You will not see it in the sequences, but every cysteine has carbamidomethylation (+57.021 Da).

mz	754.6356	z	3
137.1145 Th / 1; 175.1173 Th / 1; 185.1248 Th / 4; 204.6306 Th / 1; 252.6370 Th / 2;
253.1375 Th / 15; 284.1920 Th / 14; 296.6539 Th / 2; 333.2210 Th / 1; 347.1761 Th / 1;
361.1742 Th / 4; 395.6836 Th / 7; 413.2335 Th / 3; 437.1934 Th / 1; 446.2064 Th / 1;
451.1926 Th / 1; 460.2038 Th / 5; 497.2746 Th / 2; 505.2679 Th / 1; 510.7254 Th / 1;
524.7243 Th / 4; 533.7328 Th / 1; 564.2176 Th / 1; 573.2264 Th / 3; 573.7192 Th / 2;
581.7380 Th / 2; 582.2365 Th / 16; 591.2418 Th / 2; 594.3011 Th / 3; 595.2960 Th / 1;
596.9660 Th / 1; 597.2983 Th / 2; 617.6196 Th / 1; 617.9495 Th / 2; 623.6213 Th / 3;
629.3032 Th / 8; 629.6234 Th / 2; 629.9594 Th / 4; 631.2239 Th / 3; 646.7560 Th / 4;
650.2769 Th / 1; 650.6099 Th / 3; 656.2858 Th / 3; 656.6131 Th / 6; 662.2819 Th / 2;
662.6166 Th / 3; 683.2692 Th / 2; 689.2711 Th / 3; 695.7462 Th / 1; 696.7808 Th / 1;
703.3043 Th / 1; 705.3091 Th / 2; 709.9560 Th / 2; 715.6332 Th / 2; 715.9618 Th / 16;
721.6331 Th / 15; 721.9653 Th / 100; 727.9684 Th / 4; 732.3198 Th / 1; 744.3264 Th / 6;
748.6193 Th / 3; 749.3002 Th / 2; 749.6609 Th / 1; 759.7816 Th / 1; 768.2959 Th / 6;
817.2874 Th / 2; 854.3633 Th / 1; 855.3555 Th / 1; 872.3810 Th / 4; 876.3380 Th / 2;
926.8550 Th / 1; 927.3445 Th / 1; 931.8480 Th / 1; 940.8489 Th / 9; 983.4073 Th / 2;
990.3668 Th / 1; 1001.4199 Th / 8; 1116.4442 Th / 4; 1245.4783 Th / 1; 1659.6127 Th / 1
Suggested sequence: R(+10)R(+10)GDSES(ph)EEDEQDSEEVR(+10)
Probability: 95%
Mods: a heavy SILAC label on R1, a heavy SILAC label on R2, phosphorylation on S7 and a heavy SILAC label on R18
Calculated mass: 2260.8860 Da
Mass error: -0.4 ppm
Protein match: Splicing factor C9orf78 (C9orf78, Q9NZ63)
Residues: 11-28
Protein's organism: Homo sapiens
Neutral mass: 2260.885 Da
Annotated peaks: 185.12 is y1, 253.14 is b4^2, 284.19 is y2, 296.65 is b5^2, 333.22 is b2, 361.17 is b6^2, 395.68 is b7-98^2, 413.23 is y3, 460.20 is b8-98^2, 505.27 is b4, 524.72 is b9-98^2, 573.72 is b9^2, 582.24 is b10-98^2, 629.30 is y5, 631.22 is b10^2, 646.76 is b11-98^2, 695.75 is b11^2, 721.97 is prec-98^3, 744.33 is y6, 748.62 is prec-18^3, 759.78 is b12^2, 768.30 is b13-98^2, 817.29 is b13^2, 855.36 is y7-17, 872.38 is y7, 876.34 is b15-98^2, 940.85 is b16-98^2, 983.41 is y8-18, 1001.42 is y8, 1116.44 is y9, 1245.48 is y10, 1659.61 is y14-98

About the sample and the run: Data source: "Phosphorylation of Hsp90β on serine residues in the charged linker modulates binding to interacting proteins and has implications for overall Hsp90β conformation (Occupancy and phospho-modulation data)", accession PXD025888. This sample is of Homo sapiens origin. The measurements were made on Orbitrap Fusion.